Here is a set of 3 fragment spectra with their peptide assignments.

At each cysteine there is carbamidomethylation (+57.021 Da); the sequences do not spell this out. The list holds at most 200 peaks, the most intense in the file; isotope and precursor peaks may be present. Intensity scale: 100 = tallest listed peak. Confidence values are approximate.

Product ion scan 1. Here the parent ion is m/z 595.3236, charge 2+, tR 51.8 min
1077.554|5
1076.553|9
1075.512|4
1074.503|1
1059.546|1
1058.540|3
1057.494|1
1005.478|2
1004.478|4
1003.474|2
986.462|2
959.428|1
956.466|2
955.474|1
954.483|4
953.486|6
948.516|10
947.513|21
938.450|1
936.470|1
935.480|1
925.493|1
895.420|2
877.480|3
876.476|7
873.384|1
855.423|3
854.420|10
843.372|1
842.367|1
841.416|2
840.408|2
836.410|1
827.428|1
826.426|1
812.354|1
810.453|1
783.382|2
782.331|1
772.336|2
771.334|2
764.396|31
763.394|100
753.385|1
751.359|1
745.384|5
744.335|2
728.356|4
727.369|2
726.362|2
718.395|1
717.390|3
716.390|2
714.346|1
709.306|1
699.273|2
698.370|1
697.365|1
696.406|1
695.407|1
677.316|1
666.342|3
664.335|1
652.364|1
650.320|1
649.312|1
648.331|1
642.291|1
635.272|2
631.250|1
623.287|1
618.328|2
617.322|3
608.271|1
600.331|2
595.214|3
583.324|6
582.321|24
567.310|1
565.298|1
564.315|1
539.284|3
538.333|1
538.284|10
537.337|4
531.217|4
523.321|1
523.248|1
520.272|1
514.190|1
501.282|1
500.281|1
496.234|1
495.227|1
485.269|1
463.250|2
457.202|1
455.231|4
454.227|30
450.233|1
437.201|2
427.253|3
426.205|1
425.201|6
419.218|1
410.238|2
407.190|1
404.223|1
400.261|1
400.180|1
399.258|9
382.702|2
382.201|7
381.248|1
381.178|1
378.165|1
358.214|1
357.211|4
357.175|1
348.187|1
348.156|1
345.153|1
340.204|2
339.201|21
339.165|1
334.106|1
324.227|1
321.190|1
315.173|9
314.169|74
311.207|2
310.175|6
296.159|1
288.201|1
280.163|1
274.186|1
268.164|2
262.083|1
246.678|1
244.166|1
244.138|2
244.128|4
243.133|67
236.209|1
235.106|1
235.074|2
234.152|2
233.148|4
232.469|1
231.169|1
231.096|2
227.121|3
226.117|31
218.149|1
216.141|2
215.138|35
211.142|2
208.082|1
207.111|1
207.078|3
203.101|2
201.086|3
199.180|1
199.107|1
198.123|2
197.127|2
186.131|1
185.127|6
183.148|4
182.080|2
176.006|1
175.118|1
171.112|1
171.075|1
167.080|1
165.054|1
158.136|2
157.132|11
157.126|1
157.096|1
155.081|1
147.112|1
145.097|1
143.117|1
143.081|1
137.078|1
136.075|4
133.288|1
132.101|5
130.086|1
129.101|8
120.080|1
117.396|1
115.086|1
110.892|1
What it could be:
  IEAIPQIDKY [confident, 99%]
Calculated mass: 1188.6390 Da | Intensity explained: 75% | Bond coverage: 9 of 9 | Order not shown by the fragments: none
Annotation: y6 at 763.394 | b3 at 314.169 | b2 at 243.133 | a2 at 215.138 | y6 M+1 at 764.396 | PQ internal at 226.117 | PQID internal at 454.227 | PQIDK internal at 582.321 | y8 at 947.513 | IPQ internal at 339.201 | AI-CO internal at 157.132 | y4 at 538.284 | y8 M+1 at 948.516 | y9 at 1076.553 | a4 at 399.258 | b3 M+1 at 315.173 | y6++ at 382.201 | y7 at 876.476 | AI internal at 185.127 | PQIDK internal M+1 at 583.324 | y2 at 310.175 | y3 at 425.201 | y6-H2O at 745.384 | y9 M+1 at 1077.554 | IDK internal at 357.211 | PQID internal M+1 at 455.231 | DK internal at 244.128 | IP-CO internal at 183.148 | imm. Y at 136.075 | EA internal at 201.086 | y5 at 666.342 | y7 M+1 at 877.480 | y4 M+1 at 539.284 | b4 at 427.253 | PQ internal M+1 at 227.121 | y9-H2O at 1058.540 | PQ-CO internal at 198.123 | a2 M+1 at 216.141 | b2 M+1 at 244.138 | y6++ M+1 at 382.702 | AI-CO internal M+1 at 158.136 | IP internal at 211.142 | IPQ internal M+1 at 340.204 | AIPQ internal at 410.238 | y1 at 182.080 | b3-H2O at 296.159 | a4 M+1 at 400.261 | y4-H2O at 520.272 | y5-H2O at 648.331 | b6 at 652.364 | y9-H2O M+1 at 1059.546 | y5-NH3 at 649.312 | QID internal at 357.175 | QIDK internal at 485.269 | y3 M+1 at 426.205 | IDK internal M+1 at 358.214 | AI internal M+1 at 186.131 | y3-H2O at 407.190 | y5-NH3 M+1 at 650.320

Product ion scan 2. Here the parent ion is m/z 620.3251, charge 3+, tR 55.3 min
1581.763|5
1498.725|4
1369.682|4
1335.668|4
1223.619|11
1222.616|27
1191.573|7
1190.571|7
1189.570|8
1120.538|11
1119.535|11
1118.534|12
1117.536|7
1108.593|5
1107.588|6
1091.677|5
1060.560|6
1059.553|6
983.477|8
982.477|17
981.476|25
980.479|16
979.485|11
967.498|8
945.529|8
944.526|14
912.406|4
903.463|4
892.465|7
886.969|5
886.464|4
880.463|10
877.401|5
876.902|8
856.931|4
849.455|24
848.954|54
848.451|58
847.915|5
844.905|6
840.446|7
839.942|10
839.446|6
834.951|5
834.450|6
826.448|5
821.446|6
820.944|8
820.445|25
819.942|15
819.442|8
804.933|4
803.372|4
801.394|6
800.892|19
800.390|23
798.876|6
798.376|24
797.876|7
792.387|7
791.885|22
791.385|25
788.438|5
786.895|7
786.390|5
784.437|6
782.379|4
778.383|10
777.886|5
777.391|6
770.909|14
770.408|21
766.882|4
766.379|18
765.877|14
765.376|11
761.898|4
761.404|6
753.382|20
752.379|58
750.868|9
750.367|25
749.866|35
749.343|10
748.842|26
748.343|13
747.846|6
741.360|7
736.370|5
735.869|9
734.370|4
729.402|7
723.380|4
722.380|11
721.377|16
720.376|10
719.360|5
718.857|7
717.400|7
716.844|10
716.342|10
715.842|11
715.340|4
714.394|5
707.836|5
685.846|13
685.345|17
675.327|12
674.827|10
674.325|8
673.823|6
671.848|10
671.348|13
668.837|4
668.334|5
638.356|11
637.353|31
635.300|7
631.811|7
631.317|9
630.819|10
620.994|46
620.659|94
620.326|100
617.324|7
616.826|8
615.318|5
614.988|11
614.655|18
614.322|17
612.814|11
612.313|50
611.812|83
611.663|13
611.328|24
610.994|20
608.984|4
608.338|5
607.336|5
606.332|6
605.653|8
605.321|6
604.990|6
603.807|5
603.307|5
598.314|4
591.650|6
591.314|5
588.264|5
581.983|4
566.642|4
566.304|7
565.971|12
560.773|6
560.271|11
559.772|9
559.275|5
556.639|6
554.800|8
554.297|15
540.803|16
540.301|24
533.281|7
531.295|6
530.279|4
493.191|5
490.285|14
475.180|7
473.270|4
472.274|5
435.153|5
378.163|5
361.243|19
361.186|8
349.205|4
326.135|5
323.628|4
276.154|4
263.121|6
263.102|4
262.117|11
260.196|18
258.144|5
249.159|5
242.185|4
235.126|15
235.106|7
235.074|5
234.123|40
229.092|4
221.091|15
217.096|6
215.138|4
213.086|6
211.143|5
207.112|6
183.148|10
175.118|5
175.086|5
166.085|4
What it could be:
  YGVS[Dehydrated]RIAYSKDFETLK [probable, 85%]
Calculated mass: 1857.9625 Da | Intensity explained: 54% | Bond coverage: 11 of 15 | Order not shown by the fragments: S4-A7, S9-K10
Annotation: precursor+++ at 620.326 | precursor+++ M+1 at 620.659 | b11++ at 611.812 | y15++ at 848.451 | y6 at 752.379 | y15++ M+1 at 848.954 | b11++ M+1 at 612.313 | precursor+++ M+2 at 620.994 | b13++ at 749.866 | y5 at 637.353 | b11 at 1222.616 | b14-H2O++ at 791.385 | b13++ M+1 at 750.367 | y14++ M+1 at 820.445 | y15++ M+2 at 849.455 | b14++ at 800.390 | b14-H2O++ M+1 at 791.885 | y13++ at 770.408 | y6 M+1 at 753.382 | b14++ M+1 at 800.892 | y3 at 361.243 | y2 at 260.196 | precursor-H2O+++ M+1 at 614.655 | b12++ at 685.345 | precursor-H2O+++ at 614.322 | b2 at 221.091 | b10++ at 554.297 | y14++ at 819.942 | y4 at 490.285 | y13++ M+1 at 770.909 | b12++ M+1 at 685.846 | y15+++ at 565.971 | b11++ M+2 at 612.814 | y5 M+1 at 638.356 | b11 M+1 at 1223.619 | precursor-H2O+++ M+2 at 614.988 | y15-NH3++ at 839.942 | b13++ M+2 at 750.868 | b10++ M+1 at 554.800 | y8 at 967.498 | y14++ M+2 at 820.944 | AY internal at 235.106 | b14-H2O++ M+2 at 792.387 | y15+++ M+1 at 566.304 | y15-NH3++ M+1 at 840.446 | b8 at 892.465 | b7 at 729.402 | b13-NH3++ at 741.360 | y15-H2O++ at 839.446 | AY-CO internal at 207.112 | b14++ M+2 at 801.394 | y14++ M+3 at 821.446 | y13-H2O++ at 761.404 | b10 at 1107.588 | DFET internal at 493.191 | y4-H2O at 472.274 | b10 M+1 at 1108.593 | FET internal at 378.163 | precursor-H2O+++ M+3 at 615.318 | b14-H2O at 1581.763 | DF internal at 263.102 | y6-H2O at 734.370 | TL internal at 215.138 | b15++ at 856.931 | y15+++ M+2 at 566.642 | y2-H2O at 242.185 | b12 at 1369.682 | b13 at 1498.725

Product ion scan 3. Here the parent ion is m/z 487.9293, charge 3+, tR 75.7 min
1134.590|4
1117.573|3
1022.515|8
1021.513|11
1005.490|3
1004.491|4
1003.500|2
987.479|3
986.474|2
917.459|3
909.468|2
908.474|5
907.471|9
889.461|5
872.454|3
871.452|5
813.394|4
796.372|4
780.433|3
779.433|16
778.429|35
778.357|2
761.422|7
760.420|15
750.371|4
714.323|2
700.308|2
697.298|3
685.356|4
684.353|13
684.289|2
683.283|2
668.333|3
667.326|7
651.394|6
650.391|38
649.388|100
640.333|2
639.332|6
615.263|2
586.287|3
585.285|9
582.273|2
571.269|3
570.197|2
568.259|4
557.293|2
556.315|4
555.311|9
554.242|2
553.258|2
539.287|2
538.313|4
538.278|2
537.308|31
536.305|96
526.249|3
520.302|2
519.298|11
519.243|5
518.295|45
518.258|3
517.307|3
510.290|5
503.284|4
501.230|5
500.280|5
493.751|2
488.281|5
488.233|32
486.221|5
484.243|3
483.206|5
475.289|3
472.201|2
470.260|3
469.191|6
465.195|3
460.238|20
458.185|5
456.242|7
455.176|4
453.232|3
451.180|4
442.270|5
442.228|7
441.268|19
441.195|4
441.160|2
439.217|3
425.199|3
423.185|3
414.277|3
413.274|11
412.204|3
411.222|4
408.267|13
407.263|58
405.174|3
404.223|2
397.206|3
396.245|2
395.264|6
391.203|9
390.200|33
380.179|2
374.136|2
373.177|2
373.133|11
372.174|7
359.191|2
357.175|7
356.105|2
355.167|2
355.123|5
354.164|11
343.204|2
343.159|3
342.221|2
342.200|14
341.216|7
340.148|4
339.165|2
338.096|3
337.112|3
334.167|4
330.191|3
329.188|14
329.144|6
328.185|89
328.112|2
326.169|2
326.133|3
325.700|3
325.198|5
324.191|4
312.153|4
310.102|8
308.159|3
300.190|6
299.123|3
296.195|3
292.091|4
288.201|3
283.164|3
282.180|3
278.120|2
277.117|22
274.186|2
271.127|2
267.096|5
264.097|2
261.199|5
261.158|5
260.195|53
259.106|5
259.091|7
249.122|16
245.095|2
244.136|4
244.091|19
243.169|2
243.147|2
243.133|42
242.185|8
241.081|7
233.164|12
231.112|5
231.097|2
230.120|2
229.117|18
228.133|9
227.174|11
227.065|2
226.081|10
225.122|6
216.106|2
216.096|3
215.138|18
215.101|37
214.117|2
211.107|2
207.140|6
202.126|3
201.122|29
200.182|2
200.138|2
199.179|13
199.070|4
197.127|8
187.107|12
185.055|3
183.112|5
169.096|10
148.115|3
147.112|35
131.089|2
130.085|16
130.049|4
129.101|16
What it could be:
  VDLLNQ[Deamidated]EIEFLK [confident, 99%]
Calculated mass: 1460.7763 Da | Intensity explained: 77% | Bond coverage: 10 of 11 | Order not shown by the fragments: V1-D2
Annotation: y5 at 649.388 | y4 at 536.305 | b3 at 328.185 | y3 at 407.263 | y2 at 260.195 | y4-H2O at 518.295 | EI internal at 243.133 | y5 M+1 at 650.391 | b2 at 215.101 | y1 at 147.112 | y6 at 778.429 | IEF internal at 390.200 | y4 M+1 at 537.308 | DL-CO internal at 201.122 | EF internal at 277.117 | NQ[Deamidated] internal at 244.091 | b4 at 441.268 | DL internal at 229.117 | EI-CO internal at 215.138 | y1-NH3 at 130.085 | y1-H2O at 129.101 | y6 M+1 at 779.433 | EF-CO internal at 249.122 | y6-H2O at 760.420 | DLL internal at 342.200 | b3 M+1 at 329.188 | y3 M+1 at 408.267 | b6 at 684.353 | LL-CO internal at 199.179 | FL-CO internal at 233.164 | a2 at 187.107 | a4 at 413.274 | y4-H2O M+1 at 519.298 | NQ[Deamidated]E internal at 373.133 | Q[Deamidated]EI-H2O internal at 354.164 | y8 at 1021.513 | LL internal at 227.174 | b5 at 555.311 | y7 at 907.471 | LN internal at 228.133 | IEF internal M+1 at 391.203 | y2-H2O at 242.185 | y8 M+1 at 1022.515 | DLLN internal at 456.242 | LNQ[Deamidated] internal at 357.175 | Q[Deamidated]EI internal at 372.174 | y6-H2O M+1 at 761.422 | LLN internal at 341.216 | Q[Deamidated]E-H2O internal at 241.081 | b6-NH3 at 667.326 | Q[Deamidated]E internal at 259.091 | y5 M+2 at 651.394 | a3 at 300.190 | EI-H2O internal at 225.122 | LNQ[Deamidated]E internal at 486.221 | NQ[Deamidated]E-H2O internal at 355.123 | EIEF internal at 519.243 | EF-H2O internal at 259.106 | y2 M+1 at 261.199 | y7 M+1 at 908.474 | y5++ at 325.198 | y7-H2O at 889.461 | FL internal at 261.158 | b4 M+1 at 442.270 | IEFL internal at 503.284 | y8-NH3 at 1004.491 | b5 M+1 at 556.315 | y9 at 1134.590 | b6 M+1 at 685.356 | b7 at 813.394 | y4 M+2 at 538.313 | b7-NH3 at 796.372 | y8-NH3 M+1 at 1005.490 | NQ[Deamidated]-CO internal at 216.096 | y1 M+1 at 148.115 | DL-CO internal M+1 at 202.126 | LLNQ[Deamidated] internal at 470.260 | y6 M+2 at 780.433 | y9-NH3 at 1117.573 | b3 M+2 at 330.191 | b6-NH3 M+1 at 668.333 | y5++ M+1 at 325.700 | a4 M+1 at 414.277 | b2 M+1 at 216.106 | Q[Deamidated]EI internal M+1 at 373.177 | y2-NH3 at 243.169 | DLL internal M+1 at 343.204 | NQ[Deamidated] internal M+1 at 245.095 | Q[Deamidated]E-CO internal at 231.097 | Q[Deamidated]EI-H2O internal M+1 at 355.167 | NQ[Deamidated]E internal M+1 at 374.136 | DL internal M+1 at 230.120 | LL-CO internal M+1 at 200.182 | EF internal M+1 at 278.120 | y4-H2O M+2 at 520.302 | LLN internal M+1 at 342.221 | y8-H2O at 1003.500 | LN-CO internal at 200.138 | y1-NH3 M+1 at 131.089

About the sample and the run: Species: Mus musculus. Sample conditions: material: neutrophils; treatment: fMLP; bait GST-Rac1-G15A; extract: GST-Rac1-G15A pull-down, high-pH reversed-phase fractions. Peptides were produced with trypsin as the protease. The peptide ions were fragmented by HCD; the mass spectrometer was Orbitrap Fusion Lumos.